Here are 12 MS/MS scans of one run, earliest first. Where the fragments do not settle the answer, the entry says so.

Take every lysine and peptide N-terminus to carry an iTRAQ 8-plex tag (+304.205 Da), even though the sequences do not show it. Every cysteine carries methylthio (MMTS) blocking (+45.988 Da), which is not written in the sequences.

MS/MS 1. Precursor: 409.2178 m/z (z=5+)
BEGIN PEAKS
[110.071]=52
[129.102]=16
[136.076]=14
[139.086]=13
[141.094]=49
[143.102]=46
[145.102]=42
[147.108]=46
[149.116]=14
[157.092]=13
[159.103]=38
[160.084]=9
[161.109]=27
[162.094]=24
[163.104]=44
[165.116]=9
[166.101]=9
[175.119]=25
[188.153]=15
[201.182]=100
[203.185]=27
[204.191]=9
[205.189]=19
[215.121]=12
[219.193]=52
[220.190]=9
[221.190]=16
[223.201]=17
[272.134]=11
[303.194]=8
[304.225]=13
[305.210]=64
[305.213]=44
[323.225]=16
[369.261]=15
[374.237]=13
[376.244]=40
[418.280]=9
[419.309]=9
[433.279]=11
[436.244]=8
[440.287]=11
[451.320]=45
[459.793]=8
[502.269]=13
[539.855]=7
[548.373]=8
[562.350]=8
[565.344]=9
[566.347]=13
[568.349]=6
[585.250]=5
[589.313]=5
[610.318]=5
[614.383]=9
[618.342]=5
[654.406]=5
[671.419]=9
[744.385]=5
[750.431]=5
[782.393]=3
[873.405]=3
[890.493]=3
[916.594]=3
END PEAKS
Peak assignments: none
Best match: unassigned
Neutral mass: 2041.053 Da

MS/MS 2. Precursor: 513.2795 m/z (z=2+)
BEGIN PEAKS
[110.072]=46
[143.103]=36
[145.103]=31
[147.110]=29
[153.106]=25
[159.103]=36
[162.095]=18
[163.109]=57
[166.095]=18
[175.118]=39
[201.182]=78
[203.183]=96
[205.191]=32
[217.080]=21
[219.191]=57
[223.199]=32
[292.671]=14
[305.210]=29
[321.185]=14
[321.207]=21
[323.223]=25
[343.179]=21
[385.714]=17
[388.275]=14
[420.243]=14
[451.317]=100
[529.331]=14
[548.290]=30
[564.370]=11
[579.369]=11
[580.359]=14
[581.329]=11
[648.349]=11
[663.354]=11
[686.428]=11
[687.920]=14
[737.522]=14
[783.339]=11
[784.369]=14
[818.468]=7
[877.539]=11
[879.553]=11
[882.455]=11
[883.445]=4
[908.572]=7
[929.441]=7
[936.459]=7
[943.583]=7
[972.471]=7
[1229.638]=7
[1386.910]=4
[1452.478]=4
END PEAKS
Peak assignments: none
Best match: no reliable match
Neutral mass: 1024.544 Da

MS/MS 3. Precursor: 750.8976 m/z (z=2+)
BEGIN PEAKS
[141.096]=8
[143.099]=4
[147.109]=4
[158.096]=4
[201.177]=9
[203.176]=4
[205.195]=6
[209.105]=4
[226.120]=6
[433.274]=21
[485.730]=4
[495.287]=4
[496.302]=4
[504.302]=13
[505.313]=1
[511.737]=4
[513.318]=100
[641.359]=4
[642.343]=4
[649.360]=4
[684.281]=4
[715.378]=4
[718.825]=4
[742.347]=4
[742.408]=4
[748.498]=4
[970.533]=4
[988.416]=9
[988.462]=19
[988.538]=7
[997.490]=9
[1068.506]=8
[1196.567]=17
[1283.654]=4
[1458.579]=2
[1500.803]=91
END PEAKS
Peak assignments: b1 433.27, b6-H2O++ 485.73, b2 504.30, y4 513.32, b3 641.36, y6-NH3 742.35, b4 742.41, b6 988.46, y8 997.49, y9 1068.51, b8-NH3 1196.57
Best match: QAHTMDPQLR
Conf.: confident, 98%
Modified residues: only the fixed ones
Calculated mass: 1499.7822 Da
Cleavages seen: 5 of 9
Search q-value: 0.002
Protein match: Fatty acid synthase (FASN, P49327)
Neutral mass: 1499.781 Da

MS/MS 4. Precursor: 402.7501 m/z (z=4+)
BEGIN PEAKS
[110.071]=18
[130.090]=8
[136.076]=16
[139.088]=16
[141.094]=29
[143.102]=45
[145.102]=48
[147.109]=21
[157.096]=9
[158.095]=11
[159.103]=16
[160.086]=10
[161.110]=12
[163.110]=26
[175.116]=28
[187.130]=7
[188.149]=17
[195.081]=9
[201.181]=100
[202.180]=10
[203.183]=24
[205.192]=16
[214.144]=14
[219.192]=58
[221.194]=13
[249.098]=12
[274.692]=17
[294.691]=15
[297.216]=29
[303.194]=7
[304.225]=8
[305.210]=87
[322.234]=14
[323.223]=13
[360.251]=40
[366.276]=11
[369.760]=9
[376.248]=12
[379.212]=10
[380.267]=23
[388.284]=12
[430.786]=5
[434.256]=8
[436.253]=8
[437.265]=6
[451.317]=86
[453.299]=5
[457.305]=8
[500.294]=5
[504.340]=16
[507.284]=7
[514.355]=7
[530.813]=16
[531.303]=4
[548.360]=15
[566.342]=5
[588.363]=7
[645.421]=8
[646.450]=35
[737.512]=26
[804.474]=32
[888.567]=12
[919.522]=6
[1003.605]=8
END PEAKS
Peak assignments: none
Best match: unassigned
Neutral mass: 1606.971 Da

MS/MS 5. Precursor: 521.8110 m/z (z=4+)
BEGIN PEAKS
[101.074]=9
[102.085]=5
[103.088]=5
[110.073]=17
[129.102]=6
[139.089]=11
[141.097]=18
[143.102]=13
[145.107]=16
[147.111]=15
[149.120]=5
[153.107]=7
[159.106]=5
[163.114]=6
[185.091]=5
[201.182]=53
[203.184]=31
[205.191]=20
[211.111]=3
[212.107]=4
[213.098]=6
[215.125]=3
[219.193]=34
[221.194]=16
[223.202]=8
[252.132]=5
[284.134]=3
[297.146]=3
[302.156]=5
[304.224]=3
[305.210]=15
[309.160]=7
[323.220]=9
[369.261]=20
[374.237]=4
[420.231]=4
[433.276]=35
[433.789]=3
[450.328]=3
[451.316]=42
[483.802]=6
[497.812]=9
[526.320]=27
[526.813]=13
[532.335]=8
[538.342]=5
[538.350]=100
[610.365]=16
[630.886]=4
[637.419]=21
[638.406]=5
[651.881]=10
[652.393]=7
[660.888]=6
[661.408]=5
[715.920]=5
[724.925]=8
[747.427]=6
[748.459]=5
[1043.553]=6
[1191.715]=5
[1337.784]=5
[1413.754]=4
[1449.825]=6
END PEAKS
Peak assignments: none
Best match: none found
Neutral mass: 2083.215 Da

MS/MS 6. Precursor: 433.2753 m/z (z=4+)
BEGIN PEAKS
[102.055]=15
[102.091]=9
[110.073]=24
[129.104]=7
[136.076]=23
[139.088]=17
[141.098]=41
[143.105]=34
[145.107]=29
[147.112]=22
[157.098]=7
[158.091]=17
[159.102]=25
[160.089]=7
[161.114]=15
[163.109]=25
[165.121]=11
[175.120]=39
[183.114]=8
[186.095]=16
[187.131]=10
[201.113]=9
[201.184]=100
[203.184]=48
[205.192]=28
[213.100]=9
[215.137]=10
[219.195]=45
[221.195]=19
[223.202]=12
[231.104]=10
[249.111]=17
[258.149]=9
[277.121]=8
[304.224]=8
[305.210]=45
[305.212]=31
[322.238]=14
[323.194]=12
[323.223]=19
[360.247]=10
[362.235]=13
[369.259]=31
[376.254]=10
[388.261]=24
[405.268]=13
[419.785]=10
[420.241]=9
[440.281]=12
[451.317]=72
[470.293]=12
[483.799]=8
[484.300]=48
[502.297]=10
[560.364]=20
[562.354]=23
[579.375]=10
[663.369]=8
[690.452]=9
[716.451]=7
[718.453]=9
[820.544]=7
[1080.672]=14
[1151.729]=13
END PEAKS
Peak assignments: E immonium 102.06, cleaved tag 305.21, b1++ 369.26, b2++ 419.79, y1 451.32, b3++ 484.30, y2-NH3 562.35, y2 579.38, b2-H2O 820.54, b4 1080.67, b5 1151.73
Best match: KTELAQK
Conf.: leaning, 80%
Could also be: KTAELQK (doubtful, 5%)
The fragments do not clearly separate these candidates.
Neutral mass: 1729.072 Da

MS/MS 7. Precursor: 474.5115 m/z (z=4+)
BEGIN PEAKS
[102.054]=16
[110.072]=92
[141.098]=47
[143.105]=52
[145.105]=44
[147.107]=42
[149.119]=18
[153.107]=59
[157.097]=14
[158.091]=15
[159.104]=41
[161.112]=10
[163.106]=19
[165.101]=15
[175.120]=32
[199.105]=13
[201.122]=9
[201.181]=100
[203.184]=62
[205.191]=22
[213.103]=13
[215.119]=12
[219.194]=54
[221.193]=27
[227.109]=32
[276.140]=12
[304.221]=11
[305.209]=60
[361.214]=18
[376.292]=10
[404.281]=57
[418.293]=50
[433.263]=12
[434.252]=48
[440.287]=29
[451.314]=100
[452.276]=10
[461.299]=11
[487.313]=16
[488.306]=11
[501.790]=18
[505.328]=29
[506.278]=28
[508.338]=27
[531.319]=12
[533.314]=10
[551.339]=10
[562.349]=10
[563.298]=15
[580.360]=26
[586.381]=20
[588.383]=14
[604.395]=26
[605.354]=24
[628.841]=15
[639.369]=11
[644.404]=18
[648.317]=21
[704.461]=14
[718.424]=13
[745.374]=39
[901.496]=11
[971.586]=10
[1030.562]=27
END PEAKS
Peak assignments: none
Best match: no peptide assigned
Neutral mass: 1894.017 Da

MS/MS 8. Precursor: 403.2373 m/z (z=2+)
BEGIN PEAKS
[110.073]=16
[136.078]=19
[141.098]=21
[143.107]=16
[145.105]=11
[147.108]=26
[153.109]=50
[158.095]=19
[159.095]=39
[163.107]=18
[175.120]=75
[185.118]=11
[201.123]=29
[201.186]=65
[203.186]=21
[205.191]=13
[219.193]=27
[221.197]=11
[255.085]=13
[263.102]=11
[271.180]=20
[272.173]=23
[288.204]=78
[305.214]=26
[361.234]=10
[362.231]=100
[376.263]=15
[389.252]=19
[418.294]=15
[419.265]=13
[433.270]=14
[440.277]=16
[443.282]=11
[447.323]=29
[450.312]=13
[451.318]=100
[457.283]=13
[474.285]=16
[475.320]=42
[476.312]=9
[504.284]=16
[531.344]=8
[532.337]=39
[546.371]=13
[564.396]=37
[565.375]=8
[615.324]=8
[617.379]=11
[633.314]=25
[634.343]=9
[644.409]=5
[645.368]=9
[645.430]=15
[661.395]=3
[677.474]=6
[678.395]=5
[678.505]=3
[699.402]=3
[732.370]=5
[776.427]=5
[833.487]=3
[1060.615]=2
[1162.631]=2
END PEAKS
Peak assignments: none
Best match: no confident match
Neutral mass: 804.460 Da

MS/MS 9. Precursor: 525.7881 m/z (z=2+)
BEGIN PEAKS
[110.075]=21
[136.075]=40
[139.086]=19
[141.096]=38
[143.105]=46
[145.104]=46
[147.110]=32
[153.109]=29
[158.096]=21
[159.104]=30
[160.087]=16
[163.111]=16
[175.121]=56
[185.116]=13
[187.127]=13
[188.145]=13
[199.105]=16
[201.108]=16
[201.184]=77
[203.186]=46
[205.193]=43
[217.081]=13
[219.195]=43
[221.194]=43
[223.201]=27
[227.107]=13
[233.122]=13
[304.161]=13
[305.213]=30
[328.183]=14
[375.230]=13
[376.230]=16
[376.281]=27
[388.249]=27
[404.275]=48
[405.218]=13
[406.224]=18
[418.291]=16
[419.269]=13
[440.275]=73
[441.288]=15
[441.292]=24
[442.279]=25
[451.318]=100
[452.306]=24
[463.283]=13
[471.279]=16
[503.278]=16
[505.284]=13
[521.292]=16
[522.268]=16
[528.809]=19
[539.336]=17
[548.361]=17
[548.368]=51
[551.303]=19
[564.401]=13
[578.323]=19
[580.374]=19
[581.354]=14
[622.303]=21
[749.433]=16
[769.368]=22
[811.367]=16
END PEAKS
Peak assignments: none
Best match: no confident match
Neutral mass: 1049.562 Da

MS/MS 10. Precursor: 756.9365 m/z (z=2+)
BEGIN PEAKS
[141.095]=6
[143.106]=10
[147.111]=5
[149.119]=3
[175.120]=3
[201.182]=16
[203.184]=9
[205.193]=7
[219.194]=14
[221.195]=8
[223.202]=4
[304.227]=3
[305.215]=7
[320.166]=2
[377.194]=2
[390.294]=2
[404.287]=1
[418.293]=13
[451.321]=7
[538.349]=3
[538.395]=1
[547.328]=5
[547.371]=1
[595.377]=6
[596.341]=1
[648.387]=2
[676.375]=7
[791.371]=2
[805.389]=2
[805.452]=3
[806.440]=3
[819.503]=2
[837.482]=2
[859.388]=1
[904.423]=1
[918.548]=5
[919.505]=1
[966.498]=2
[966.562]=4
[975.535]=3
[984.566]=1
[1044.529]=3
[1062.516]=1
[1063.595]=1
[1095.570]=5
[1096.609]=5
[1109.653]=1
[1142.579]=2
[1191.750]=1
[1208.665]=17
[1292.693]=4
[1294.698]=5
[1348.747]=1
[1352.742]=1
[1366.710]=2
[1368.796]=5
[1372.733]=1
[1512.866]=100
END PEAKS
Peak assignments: none
Best match: no peptide assigned
Neutral mass: 1511.858 Da

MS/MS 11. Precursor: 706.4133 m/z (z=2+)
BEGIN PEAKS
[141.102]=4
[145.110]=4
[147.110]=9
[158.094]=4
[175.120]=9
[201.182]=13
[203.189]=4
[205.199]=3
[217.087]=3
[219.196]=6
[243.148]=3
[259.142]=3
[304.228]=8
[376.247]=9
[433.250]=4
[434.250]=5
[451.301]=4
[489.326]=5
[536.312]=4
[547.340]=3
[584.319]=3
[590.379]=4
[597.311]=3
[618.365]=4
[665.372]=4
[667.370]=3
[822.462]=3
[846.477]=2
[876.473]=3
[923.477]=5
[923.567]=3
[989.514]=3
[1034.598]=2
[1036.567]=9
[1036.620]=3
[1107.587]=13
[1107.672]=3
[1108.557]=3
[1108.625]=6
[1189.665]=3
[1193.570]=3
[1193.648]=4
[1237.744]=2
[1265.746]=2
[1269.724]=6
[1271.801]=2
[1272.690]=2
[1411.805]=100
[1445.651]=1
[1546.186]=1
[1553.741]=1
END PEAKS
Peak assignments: y1-NH3 158.09, y1 175.12, y2-NH3 259.14, b1 376.25, b2 489.33, b3 590.38, y7 822.46, y8 923.48, y9 1036.57, precursor 1411.81
Best match: AITFLQSATR
Conf.: tentative, 55%
Neutral mass: 1410.812 Da

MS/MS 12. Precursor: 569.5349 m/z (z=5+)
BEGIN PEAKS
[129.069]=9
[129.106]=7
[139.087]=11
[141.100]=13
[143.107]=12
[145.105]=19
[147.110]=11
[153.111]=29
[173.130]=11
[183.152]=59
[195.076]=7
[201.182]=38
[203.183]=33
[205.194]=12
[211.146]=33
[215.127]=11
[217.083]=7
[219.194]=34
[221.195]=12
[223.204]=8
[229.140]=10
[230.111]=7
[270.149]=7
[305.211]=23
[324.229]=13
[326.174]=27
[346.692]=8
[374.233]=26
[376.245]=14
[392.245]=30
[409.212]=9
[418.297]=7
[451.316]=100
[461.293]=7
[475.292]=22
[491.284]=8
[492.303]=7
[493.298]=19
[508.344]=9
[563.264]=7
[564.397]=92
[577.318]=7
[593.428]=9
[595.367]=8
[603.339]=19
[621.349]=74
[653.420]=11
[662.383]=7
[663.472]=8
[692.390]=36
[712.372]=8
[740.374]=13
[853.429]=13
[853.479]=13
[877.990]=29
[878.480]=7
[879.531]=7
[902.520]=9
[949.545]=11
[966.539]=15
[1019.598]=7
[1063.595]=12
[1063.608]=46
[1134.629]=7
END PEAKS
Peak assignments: cleaved tag 305.21, int PLI 324.23, b1 392.25, y1 451.32, y20^5 491.28, b2 493.30, y2 564.40, b3-H2O 603.34, b3 621.35, y3 663.47, b4 692.39, b14++ 877.99, y5 879.53, b6 902.52, y16-NH3++ 1019.60
Best match: STQAPLIIRPDSGNPLDTVLK
Conf.: confident, 99%
Modified residues: only the fixed ones
Calculated mass: 2842.6378 Da
Cleavages seen: 10 of 20
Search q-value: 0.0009
Protein match: Nicotinamide phosphoribosyltransferase (NAMPT, P43490)
Neutral mass: 2842.638 Da

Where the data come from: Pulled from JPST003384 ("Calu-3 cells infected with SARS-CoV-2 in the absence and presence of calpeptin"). organism=Homo sapiens. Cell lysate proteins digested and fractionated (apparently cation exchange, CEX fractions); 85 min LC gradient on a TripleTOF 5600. Recorded for this sample: strain: Calu-3; material: cells. The sample was digested using trypsin. Data acquired on TripleTOF 5600.